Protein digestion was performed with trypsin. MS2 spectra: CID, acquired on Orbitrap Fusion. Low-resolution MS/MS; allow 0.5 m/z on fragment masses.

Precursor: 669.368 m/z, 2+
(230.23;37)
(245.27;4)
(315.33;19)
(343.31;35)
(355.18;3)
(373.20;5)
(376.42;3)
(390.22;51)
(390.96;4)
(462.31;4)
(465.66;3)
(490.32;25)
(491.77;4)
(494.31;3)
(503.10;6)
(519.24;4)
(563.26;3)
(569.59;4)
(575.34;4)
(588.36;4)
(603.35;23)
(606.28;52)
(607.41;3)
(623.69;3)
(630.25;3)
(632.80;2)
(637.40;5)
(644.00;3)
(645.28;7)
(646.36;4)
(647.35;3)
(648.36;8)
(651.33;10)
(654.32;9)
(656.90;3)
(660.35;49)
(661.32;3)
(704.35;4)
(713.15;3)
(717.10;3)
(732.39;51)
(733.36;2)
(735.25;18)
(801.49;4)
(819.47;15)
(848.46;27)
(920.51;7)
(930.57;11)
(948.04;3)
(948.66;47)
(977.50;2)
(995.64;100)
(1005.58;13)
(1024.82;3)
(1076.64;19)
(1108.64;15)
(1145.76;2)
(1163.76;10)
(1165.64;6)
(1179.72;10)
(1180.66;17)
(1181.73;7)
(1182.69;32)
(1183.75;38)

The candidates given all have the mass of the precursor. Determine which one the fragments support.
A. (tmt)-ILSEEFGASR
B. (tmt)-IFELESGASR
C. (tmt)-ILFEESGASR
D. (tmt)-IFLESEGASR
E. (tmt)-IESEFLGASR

Pick D, (tmt)-IFLESEGASR. Matched b and y ions: 8 for A, 11 for B, 11 for C, 15 for D and 8 for E.

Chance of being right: 99%
Peak assignments: 390.22 = y4; 519.24 = y5 +E; 606.28 = y6 +S; 735.25 = y7 +E; 848.46 = y8 +L; 995.64 = y9 +F; 343.31 = b1 +(tmt)-I; 490.32 = b2 +F; 603.35 = b3 +L; 732.39 = b4 +E; 819.47 = b5 +S; 948.66 = b6 +E; 1005.58 = b7 +G; 1076.64 = b8 +A; 1163.76 = b9 +S; 373.20 = y4-17; 588.36 = y6-18; 977.50 = y9-18; 801.49 = b5-18; 930.57 = b6-18; 1145.76 = b9-18; 315.33 = a1; 462.31 = a2; 575.34 = a3; 920.51 = a6; 660.35 = precursor-18(2+); 607.41 = y6 M+1; 733.36 = b4 M+1